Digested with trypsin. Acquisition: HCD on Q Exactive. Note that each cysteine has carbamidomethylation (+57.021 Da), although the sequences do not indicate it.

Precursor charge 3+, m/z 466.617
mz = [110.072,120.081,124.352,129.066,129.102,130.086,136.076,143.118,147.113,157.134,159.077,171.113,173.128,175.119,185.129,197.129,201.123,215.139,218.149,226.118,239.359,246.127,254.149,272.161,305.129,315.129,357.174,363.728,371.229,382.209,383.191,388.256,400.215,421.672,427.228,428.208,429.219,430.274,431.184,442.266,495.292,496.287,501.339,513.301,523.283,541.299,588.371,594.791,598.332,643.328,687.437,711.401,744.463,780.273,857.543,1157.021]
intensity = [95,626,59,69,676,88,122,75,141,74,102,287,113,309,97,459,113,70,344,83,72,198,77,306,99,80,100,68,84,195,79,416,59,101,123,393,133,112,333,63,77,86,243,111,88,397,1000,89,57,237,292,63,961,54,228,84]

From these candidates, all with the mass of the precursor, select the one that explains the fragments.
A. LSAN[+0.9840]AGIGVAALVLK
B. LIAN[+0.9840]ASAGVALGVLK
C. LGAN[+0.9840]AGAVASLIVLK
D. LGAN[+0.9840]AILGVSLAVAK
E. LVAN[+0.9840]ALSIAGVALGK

Answer: D
Matched b and y ions stand at 3 for A, 1 for B, 4 for C, 13 for D and 2 for E.

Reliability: 0.95
Peak labels: 588.371: y_6, 744.463: y_8, 129.102: y_1-H2O, 388.256: y_4, 541.299: b_6, 428.208: b_5, 218.149: y_2, 272.161: internal SLA, 687.437: y_7, 171.113: b_2, 501.339: y_5, 857.543: y_9, 147.113: y_1, 201.123: y_2-NH3, 513.301: a_6, 357.174: b_4, 185.129: internal AI, 130.086: y_1-NH3, 523.283: b_6-H2O, 371.229: y_4-NH3, 315.129: internal GAN[+0.9840]A, 254.149: internal SLA-H2O, 143.118: a_2, 157.134: internal AI-CO, 129.066: internal GA, 363.728: y_8-H2O++, 711.401: b_8